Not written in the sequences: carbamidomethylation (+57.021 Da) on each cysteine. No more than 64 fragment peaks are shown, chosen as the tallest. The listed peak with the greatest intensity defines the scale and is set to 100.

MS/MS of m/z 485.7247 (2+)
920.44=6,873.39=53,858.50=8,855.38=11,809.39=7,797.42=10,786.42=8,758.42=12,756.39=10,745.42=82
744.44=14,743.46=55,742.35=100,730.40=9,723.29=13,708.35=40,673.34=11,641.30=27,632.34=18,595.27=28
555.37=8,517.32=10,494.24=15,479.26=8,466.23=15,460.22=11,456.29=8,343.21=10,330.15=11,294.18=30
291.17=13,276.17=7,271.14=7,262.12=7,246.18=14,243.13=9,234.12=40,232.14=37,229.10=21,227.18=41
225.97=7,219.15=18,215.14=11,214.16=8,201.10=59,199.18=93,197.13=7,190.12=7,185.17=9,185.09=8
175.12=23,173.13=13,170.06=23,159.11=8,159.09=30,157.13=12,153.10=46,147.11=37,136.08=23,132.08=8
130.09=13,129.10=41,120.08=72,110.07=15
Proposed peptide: PMTFFDGR
How sure: high
Other possibilities: none in contention
Modified residues: none | Explained intensity: 30% | Bond coverage: 6 of 7 | Residues whose order the peaks leave open: F5-D6
What each peak is:
175.12	y1
232.14	y2
494.24	y4
641.30	y5
742.35	y6
873.39	y7
229.10	b2
330.15	b3
855.38	y7-H2O
201.10	a2
120.08	imm(F)

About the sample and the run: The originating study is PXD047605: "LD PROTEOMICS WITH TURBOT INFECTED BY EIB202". Species of origin: Scophthalmus maximus. Sample conditions: material: liver lipid droplets; time: 48 hours post-injection; treatment: PBS injection (control). Proteins were cut into peptides with trypsin. The instrument was Q Exactive HF, and the fragmentation method was HCD.